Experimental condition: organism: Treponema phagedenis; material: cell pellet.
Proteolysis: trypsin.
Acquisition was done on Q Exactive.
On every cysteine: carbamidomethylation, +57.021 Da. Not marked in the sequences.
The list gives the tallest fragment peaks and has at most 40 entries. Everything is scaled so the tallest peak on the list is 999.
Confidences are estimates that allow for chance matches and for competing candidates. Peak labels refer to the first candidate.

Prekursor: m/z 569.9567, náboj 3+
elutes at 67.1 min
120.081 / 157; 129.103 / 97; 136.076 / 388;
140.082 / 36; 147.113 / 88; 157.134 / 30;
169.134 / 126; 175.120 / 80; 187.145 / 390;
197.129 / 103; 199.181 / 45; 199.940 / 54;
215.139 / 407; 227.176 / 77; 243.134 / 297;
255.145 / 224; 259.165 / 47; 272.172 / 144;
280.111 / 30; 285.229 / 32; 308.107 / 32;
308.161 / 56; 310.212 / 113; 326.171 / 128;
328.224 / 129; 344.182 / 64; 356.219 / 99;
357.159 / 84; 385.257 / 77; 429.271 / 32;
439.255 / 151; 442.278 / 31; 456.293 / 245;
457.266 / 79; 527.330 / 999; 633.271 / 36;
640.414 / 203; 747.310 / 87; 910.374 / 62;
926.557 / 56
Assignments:
m/z 120.081: imm. F
m/z 136.076: imm. Y
m/z 169.134: internal PV-CO
m/z 175.120: y1
m/z 197.129: internal PV
m/z 255.145: y2-NH3
m/z 272.172: y2
m/z 280.111: internal CF-CO
m/z 308.107: internal CF
m/z 357.159: internal PVC
m/z 385.257: y3
m/z 456.293: y4
m/z 527.330: y5
m/z 633.271: internal PVCFE
m/z 640.414: y6
m/z 747.310: internal PVCFEN
Top hit: ASPVCFENYIAAIPR
Confidence in the match: probable
Modifications: only the fixed ones
Molecular formula: C77H118N20O22S
Monoisotopic mass: 1706.8450 Da
Mass error: +1.9 ppm
Cleavages seen: 6 of 14
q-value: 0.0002
Neutral mass: 1706.848 Da
Residues whose order the peaks leave open: A1-Y9